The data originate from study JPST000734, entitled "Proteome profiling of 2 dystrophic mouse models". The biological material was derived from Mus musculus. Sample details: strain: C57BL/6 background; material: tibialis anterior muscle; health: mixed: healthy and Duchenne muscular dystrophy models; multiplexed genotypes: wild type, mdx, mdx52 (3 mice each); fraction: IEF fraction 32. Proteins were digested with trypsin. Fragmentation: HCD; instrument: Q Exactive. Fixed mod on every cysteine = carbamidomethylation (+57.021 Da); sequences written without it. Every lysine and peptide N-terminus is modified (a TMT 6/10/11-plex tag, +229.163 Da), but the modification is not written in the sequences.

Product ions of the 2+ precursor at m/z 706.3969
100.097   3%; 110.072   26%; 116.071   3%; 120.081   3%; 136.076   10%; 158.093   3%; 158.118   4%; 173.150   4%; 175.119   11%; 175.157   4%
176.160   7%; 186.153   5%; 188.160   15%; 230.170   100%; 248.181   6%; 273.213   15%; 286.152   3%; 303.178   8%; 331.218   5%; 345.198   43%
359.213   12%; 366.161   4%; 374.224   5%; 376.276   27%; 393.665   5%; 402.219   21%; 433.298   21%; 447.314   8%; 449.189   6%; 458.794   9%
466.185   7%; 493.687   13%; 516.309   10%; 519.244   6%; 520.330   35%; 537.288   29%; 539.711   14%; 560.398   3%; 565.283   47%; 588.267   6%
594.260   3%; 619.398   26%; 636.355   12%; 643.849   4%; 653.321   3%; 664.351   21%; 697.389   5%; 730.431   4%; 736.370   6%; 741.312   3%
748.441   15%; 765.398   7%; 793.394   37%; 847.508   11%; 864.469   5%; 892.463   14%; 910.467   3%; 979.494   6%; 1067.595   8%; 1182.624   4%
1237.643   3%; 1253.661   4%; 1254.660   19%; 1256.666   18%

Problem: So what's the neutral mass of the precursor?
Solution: Neutral mass = 2 × (m/z − 1.00728) = 1410.779 Da.

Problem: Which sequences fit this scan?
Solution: DGYVEVSGK
Posterior probability: 99%

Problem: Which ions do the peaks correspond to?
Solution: 136.076 is immonium Y, 230.170 is whole tag, 345.198 is b1, 374.224 is a2, 376.276 is y1, 402.219 is b2, 433.298 is y2, 520.330 is y3, 537.288 is a3, 565.283 is b3, 619.398 is y4, 636.355 is a4, 664.351 is b4, 697.389 is prec-H2O²⁺, 730.431 is y5-H2O, 748.441 is y5, 765.398 is a5, 793.394 is b5, 847.508 is y6, 864.469 is a6, 892.463 is b6, 979.494 is b7, 1067.595 is y8

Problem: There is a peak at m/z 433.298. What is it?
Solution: m/z 433.298, ion y2, the last 2 residues (GK), charge 1+.

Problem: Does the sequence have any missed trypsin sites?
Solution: None present.